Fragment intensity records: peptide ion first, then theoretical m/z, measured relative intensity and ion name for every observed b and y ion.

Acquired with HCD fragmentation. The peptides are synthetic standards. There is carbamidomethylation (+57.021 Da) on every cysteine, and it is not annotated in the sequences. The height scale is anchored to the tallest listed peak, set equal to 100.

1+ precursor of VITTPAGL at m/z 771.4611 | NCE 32
- 189.123 | 2 [y2]
- 213.160 | 15 [b2]
- 260.160 | 6 [y3]
- 314.207 | 6 [b3]
- 357.213 | 100 [y4]
- 415.255 | 2 [b4]
- 458.261 | 12 [y5]
- 559.309 | 1 [y6]

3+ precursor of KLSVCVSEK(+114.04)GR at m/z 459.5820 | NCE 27
- 175.119 | 2 [y1]
- 232.140 | 16 [y2]
- 237.643 | 2 [y3++]
- 242.186 | 2 [b2]
- 294.662 | 11 [b5++]
- 302.164 | 2 [y4++]
- 329.218 | 2 [b3]
- 344.197 | 1 [b6++]
- 345.680 | 15 [y5++]
- 387.713 | 6 [b7++]
- 395.214 | 3 [y6++]
- 428.287 | 21 [b4]
- 474.278 | 29 [y3]
- 524.764 | 2 [y8++]
- 568.280 | 6 [y9++]
- 573.303 | 2 [b9++]
- 588.317 | 42 [b5]
- 603.321 | 39 [y4]
- 624.822 | 5 [y10++]
- 687.386 | 16 [b6]
- 690.353 | 100 [y5]
- 774.418 | 4 [b7]
- 789.421 | 16 [y6]
- 903.460 | 2 [b8]
- 949.452 | 6 [y7]

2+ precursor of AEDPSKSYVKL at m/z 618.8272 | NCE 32
- 132.102 | 6 [y1]
- 201.087 | 81 [b2]
- 260.197 | 87 [y2]
- 316.114 | 58 [b3]
- 359.265 | 7 [y3]
- 412.747 | 3 [y7++]
- 413.167 | 4 [b4]
- 439.698 | 2 [b8++]
- 461.274 | 100 [y8++]
- 500.199 | 4 [b5]
- 518.787 | 56 [y9++]
- 522.329 | 4 [y4]
- 553.280 | 3 [b10++]
- 583.309 | 12 [y10++]
- 609.361 | 15 [y5]
- 628.294 | 7 [b6]
- 715.326 | 9 [b7]
- 737.456 | 10 [y6]
- 824.488 | 17 [y7]
- 878.389 | 30 [b8]
- 921.540 | 82 [y8]
- 977.457 | 65 [b9]
- 1036.567 | 34 [y9]
- 1105.552 | 2 [b10]
- 1165.610 | 3 [y10]

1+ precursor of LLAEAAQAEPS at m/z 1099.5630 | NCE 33
- 106.050 | 9 [y1]
- 203.103 | 76 [y2]
- 227.175 | 76 [b2]
- 298.213 | 87 [b3]
- 332.145 | 6 [y3]
- 427.255 | 83 [b4]
- 498.292 | 100 [b5]
- 531.241 | 4 [y5]
- 569.329 | 81 [b6]
- 697.388 | 59 [b7]
- 768.425 | 48 [b8]
- 897.468 | 7 [b9]

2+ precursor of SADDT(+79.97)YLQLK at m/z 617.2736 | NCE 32
- 147.113 | 45 [y1]
- 159.076 | 100 [b2]
- 260.197 | 43 [y2]
- 274.103 | 29 [b3]
- 388.255 | 44 [y3]
- 480.726 | 5 [y7++]
- 501.340 | 59 [y4]
- 664.403 | 63 [y5]
- 845.417 | 6 [y6]
- 960.444 | 26 [y7]
- 1075.471 | 43 [y8]

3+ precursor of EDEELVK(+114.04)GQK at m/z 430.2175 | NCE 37
- 147.113 | 46 [y1]
- 245.077 | 31 [b2]
- 275.171 | 11 [y2]
- 332.193 | 100 [y3]
- 374.119 | 21 [b3]
- 503.162 | 11 [b4]
- 574.331 | 61 [y4]
- 580.301 | 5 [y9++]
- 673.399 | 18 [y5]
- 786.483 | 5 [y6]

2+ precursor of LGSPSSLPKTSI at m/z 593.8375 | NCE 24
- 132.102 | 2 [y1]
- 171.113 | 7 [b2]
- 219.134 | 5 [y2]
- 258.145 | 15 [b3]
- 320.182 | 2 [y3]
- 355.198 | 1 [b4]
- 442.230 | 2 [b5]
- 448.277 | 2 [y4]
- 465.269 | 100 [y9++]
- 508.785 | 34 [y10++]
- 528.290 | 7 [b11++]
- 529.262 | 4 [b6]
- 537.295 | 4 [y11++]
- 545.329 | 42 [y5]
- 642.346 | 12 [b7]
- 658.413 | 6 [y6]
- 745.445 | 8 [y7]
- 832.477 | 8 [y8]
- 867.493 | 2 [b9]
- 929.530 | 23 [y9]
- 968.541 | 4 [b10]
- 1016.562 | 3 [y10]
- 1055.573 | 3 [b11]
- 1073.584 | 7 [y11]

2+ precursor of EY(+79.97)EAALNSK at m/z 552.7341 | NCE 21
- 147.113 | 9 [y1]
- 234.145 | 39 [y2]
- 348.188 | 97 [y3]
- 373.080 | 17 [b2]
- 461.272 | 100 [y4]
- 488.213 | 1 [y8++]
- 502.122 | 8 [b3]
- 532.309 | 84 [y5]
- 573.159 | 7 [b4]
- 603.346 | 50 [y6]
- 644.196 | 7 [b5]
- 732.389 | 35 [y7]
- 757.280 | 5 [b6]
- 975.418 | 4 [y8]